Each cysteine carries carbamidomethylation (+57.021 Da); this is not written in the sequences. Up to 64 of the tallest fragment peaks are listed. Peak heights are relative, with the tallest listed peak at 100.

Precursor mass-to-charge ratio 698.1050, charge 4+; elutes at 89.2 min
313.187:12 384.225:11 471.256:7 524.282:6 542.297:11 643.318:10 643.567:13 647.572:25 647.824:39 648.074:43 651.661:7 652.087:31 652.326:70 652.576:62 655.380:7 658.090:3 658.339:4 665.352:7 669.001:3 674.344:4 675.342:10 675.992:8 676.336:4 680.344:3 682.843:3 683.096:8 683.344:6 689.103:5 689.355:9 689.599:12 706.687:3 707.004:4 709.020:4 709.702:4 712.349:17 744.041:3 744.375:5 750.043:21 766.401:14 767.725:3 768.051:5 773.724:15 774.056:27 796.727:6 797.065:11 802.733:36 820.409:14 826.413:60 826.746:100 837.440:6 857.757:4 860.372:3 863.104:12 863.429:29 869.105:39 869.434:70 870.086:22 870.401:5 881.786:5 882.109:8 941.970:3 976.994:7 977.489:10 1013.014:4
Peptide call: ALQASALN[Deamidated]AWRGQRDNAGAATEEFIK - 40%; ALQASALNAWRGQRDN[Deamidated]AGAATEEFIK - 35%; ALQASALNAWRGQ[Deamidated]RDNAGAATEEFIK - 5%
These differ only in where the modification sits.
Source protein: Fructose-bisphosphate aldolase C (Aldoc, P05063)
Organism: Mus musculus
Neutral mass: 2788.391 Da
Fragment ions for the leading candidate:
* 313.187 = b3
* 384.225 = b4
* 471.256 = b5
* 524.282 = b6-H2O
* 542.297 = b6
* 651.661 = b19(3+)
* 655.380 = b7
* 665.352 = y5
* 675.342 = b20(3+)
* 676.336 = b13-NH3(2+)
* 680.344 = y25(4+)
* 709.020 = b21(3+)
* 712.349 = y19(3+)
* 750.043 = y20(3+)
* 766.401 = y6
* 773.724 = y21(3+)
* 774.056 = y21(3+) M+1
* 802.733 = y22(3+)
* 826.413 = y23(3+)
* 826.746 = y23(3+) M+1
* 837.440 = y7
* 869.105 = y24(3+)
* 869.434 = y24(3+) M+1
* 976.994 = b19(2+)
* 977.489 = b19(2+) M+1

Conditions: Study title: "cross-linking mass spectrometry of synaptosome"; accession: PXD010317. organism=Mus musculus. The sample: run type: fraction series; strain: C57BL/6; material: cerebellum; extract: synaptosome fraction; treatment: DSSO cross-linking; fraction: SCX fraction 17. The digestion used trypsin. How were the spectra acquired? On LTQ Orbitrap Elite, using CID.